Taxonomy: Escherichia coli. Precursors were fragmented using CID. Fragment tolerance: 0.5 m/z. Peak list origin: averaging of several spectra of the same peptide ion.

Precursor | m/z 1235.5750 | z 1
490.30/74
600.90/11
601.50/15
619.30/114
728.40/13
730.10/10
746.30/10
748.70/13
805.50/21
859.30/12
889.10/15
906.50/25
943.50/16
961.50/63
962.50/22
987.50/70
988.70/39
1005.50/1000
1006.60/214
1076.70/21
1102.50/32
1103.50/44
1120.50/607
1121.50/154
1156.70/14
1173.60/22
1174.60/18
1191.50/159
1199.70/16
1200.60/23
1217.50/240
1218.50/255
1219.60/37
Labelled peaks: 490.30 = y4 | 619.30 = y5 | 906.50 = y8 | 1005.50 = y9 | 1006.60 = y9 13C | 1120.50 = y10 | 1121.50 = y10 13C | 1217.50 = precursor-H2O | 1218.50 = precursor-NH3
Putative IDs:
#1 DDVTGEELTTR | 99%
Modified residues: none; Monoisotopic mass: 1234.5677 Da; Bond coverage: 5 of 10; Residues the ladder does not order: T4-E6, L8-R11